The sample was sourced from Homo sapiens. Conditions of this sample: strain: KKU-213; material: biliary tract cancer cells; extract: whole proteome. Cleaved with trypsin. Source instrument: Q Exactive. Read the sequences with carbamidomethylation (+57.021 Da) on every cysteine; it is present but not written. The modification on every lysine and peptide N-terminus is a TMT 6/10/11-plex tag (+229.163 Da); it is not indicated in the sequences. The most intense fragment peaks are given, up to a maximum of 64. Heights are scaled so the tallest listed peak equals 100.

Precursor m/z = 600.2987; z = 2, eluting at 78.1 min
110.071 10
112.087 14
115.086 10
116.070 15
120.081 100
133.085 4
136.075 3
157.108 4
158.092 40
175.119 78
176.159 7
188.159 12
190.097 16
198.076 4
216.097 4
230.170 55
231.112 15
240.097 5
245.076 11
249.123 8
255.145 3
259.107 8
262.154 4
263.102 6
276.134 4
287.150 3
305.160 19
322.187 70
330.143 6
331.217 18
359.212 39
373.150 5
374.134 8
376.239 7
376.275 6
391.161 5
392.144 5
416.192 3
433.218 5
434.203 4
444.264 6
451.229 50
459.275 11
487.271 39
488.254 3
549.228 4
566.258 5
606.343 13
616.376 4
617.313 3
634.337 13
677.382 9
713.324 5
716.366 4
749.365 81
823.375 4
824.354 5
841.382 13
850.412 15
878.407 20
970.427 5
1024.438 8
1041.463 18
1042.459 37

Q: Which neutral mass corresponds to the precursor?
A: Neutral mass: 1198.583 Da; formula: (m/z − 1.00728) × 2.

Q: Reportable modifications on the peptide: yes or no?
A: Yes. To be listed: deamidation on N4.

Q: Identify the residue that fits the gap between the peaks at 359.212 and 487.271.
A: A difference of 128.059 is observed; it matches glutamine (Q), residue mass 128.059.

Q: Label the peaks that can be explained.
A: 175.119 y1+ +R, 322.187 y2+ +F, 451.229 y3+ +E, 566.258 y4+ +N[+0.9840], 713.324 y5+ +F, 841.382 y6+ +Q, 359.212 b1+ +E, 487.271 b2+ +Q, 634.337 b3+ +F, 749.365 b4+ +N[+0.9840], 878.407 b5+ +E, 157.108 y1-H2O+, 158.092 y1-NH3+, 305.160 y2-NH3+, 433.218 y3-H2O+, 434.203 y3-NH3+, 549.228 y4-NH3+, 823.375 y6-H2O+, 824.354 y6-NH3+, 617.313 b3-NH3+, 331.217 a1+, 459.275 a2+, 606.343 a3+, 850.412 a5+, 245.076 int N[+0.9840]E, 263.102 int FN[+0.9840], 276.134 int QF, 374.134 int FN[+0.9840]E-H2O, 391.161 int QFN[+0.9840], 392.144 int FN[+0.9840]E, 112.087 imm R-NH3, 120.081 imm F, 230.170 intact tag

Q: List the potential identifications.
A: {"EQFN[+0.9840]EFR": "99%"}

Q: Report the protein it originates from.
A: Reticulocalbin-1 (RCN1, Q15293), residues 250 to 256.